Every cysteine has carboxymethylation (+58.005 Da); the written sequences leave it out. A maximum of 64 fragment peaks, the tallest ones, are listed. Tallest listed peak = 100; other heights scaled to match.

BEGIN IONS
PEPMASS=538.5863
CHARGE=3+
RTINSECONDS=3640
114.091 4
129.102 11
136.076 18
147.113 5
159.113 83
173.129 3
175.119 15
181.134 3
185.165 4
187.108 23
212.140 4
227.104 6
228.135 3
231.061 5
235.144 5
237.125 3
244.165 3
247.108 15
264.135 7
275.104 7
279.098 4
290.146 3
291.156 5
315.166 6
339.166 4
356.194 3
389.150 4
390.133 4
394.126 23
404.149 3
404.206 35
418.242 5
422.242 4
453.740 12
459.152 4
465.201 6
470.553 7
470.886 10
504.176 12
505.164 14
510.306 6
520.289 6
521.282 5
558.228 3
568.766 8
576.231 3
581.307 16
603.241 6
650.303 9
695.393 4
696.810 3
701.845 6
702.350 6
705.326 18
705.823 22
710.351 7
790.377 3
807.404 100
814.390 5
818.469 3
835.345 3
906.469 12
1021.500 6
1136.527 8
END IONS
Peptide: SVQYDDVPEYKDR
How sure: 0.99
Molecular formula: C70H104N18O26
Precursor mass error: +0.1 ppm
Matched intensity: 69%
Backbone bonds with an ion: 11 of 12
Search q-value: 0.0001
Protein: CD166 antigen (ALCAM, Q13740)
Residues: 77-89
Species: Homo sapiens
Annotated peaks: 175.119 y1 +R, 290.146 y2 +D, 418.242 y3 +K, 581.307 y4 +Y, 291.156 y4++, 710.351 y5 +E, 807.404 y6 +P, 404.206 y6++, 906.469 y7 +V, 453.740 y7++, 1021.500 y8 +D, 1136.527 y9 +D, 568.766 y9++, 650.303 y10++ +Y, 187.108 b2 +SV, 315.166 b3 +Q, 790.377 y6-NH3, 705.326 y11-H2O++, 705.823 y11-NH3++, 576.231 b5-NH3, 159.113 a2, 227.104 int(PE), 228.135 int(VQ), 231.061 int(DD), 279.098 int(YD), 394.126 int(YDD), 136.076 imm(Y)

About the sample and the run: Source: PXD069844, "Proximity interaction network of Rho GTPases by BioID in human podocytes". Species of origin: Homo sapiens. Proteins were cut into peptides with trypsin. The measurements were made on Orbitrap Fusion.